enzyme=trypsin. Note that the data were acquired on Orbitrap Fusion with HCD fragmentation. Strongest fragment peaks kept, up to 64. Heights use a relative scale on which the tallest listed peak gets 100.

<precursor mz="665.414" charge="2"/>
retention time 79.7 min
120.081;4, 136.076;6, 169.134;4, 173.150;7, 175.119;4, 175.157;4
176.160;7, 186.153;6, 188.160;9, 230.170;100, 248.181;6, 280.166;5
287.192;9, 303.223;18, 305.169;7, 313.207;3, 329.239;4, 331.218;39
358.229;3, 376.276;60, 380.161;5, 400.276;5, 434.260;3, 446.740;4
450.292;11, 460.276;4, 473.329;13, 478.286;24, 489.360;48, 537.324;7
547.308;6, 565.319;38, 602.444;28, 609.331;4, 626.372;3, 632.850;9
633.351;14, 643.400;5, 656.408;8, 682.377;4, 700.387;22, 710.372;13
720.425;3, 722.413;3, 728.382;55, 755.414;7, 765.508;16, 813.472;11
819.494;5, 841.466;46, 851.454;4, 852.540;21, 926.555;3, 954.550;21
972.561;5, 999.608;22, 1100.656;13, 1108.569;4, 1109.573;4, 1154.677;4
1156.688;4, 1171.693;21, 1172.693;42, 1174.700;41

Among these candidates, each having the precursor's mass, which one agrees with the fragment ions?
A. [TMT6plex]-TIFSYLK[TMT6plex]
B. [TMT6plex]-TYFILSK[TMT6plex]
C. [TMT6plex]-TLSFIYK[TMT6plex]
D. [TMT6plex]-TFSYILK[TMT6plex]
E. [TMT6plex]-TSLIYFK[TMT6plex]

Answer: D, [TMT6plex]-TFSYILK[TMT6plex].

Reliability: 99%
Identified fragments: imm F at 120.08; imm Y at 136.08; whole tag at 230.17; a1+ at 303.22; b1+ at 331.22; y1+ at 376.28; a2+ at 450.29; b2-H2O+ at 460.28; b2+ at 478.29; y2+ at 489.36; a3+ at 537.32; b3-H2O+ at 547.31; b3+ at 565.32; y3+ at 602.44; precursor-H2O++ at 656.41; a4+ at 700.39; b4-H2O+ at 710.37; b4+ at 728.38; y4+ at 765.51; a5+ at 813.47; b5+ at 841.47; y5+ at 852.54; a6+ at 926.56; b6+ at 954.55; y6+ at 999.61